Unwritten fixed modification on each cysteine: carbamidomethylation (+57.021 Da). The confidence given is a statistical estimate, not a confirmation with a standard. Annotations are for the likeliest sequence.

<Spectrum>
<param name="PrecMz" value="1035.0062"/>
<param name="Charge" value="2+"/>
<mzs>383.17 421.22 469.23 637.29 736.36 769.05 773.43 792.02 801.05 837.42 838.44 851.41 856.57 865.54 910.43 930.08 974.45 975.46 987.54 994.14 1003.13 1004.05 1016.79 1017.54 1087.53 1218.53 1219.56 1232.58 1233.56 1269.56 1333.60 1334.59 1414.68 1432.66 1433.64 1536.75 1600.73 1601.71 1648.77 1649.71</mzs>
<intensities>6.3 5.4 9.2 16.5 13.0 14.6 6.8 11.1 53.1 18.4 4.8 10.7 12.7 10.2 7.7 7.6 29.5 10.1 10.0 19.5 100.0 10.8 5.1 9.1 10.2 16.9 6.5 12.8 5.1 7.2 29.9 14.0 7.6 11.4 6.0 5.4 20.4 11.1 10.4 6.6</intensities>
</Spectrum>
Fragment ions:
421.22	y3 +M(+15.99)VR
837.42	y7
974.45	y8 +H
1087.53	y9 +L
1218.53	y10 +M
1600.73	y14
801.05	y14²⁺
865.54	y15²⁺ +E
930.08	y16²⁺ +E
469.23	b4
851.41	b8
1232.58	b11 +MLH
1648.77	b15
792.02	y14-H2O²⁺
856.57	y15-H2O²⁺
637.29	y5 or b6
736.36	y6 or b7
1333.60	y11 or b12
1432.66	y12 or b13
838.44	y7 13C
975.46	y8 13C
1219.56	y10 13C
1233.56	b11 13C
1601.71	y14 13C
1649.71	b15 13C
Peptide matches:
1. (+26.02)-ALEEPAVDMLHTVTDM(+15.99)VR (0.85)
Mods: an acetaldehyde adduct on the N-terminus and oxidation on M16; Calculated monoisotopic mass: 2067.9969 Da; Precursor error: +0.5 ppm; Matched intensity: 61%; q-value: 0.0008; Protein: Interferon-induced GTP-binding protein Mx1 (MX1, P20591); Order not shown by the fragments: A1-L2, P5-D8, T12-D15, M16-R18

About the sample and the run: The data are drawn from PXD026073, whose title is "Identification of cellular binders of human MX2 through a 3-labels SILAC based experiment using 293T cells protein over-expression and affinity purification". Organism of origin: Homo sapiens. Sample details: strain: 293T; material: cell lysate; extract: streptavidin affinity purification. Proteolysis: trypsin. The measurements were made on LTQ Orbitrap Velos. Expect fragment mass errors of up to 0.5 m/z.